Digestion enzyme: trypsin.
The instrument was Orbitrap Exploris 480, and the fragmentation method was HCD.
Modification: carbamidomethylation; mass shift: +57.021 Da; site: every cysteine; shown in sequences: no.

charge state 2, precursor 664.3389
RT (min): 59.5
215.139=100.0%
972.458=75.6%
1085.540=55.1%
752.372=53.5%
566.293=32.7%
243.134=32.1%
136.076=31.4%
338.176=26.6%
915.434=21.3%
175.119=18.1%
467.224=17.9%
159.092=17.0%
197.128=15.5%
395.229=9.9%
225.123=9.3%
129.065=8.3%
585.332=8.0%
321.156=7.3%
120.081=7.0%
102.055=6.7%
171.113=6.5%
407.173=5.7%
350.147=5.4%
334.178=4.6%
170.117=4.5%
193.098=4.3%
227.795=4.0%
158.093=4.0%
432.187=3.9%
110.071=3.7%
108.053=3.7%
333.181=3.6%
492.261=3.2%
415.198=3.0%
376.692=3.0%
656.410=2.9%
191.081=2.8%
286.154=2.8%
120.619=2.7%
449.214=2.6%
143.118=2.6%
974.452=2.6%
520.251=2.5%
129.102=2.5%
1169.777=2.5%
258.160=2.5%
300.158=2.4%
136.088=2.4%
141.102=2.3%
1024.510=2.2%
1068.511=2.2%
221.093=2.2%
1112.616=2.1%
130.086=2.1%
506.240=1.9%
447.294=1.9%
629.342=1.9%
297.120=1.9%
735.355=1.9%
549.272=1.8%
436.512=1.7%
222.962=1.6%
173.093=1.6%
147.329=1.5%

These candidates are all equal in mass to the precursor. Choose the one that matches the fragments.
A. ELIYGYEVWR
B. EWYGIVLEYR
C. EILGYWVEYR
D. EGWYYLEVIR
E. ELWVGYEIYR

EILGYWVEYR, candidate C.

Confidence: 0.99
Fragment assignments: [(102.055, "a1"), (136.076, "Imm-Y"), (143.118, "int(LG-CO)"), (158.093, "y1-NH3"), (159.092, "Imm-W"), (171.113, "int(LG)"), (175.119, "y1"), (193.098, "int(GY-CO)"), (215.139, "a2"), (221.093, "int(GY)"), (225.123, "b2-H2O"), (243.134, "b2"), (258.160, "int(WV-CO)"), (286.154, "int(WV)"), (321.156, "y2-NH3"), (334.178, "int(LGY)"), (350.147, "int(YW)"), (376.692, "y5 2+"), (395.229, "b4-H2O"), (407.173, "int(GYW)"), (415.198, "int(WVE)"), (449.214, "y3-H2O"), (467.224, "y3"), (506.240, "int(GYWV)"), (520.251, "int(LGYW)"), (549.272, "y4-NH3"), (566.293, "y4"), (752.372, "y5"), (915.434, "y6"), (972.458, "y7"), (1068.511, "y8-NH3"), (1085.540, "y8")]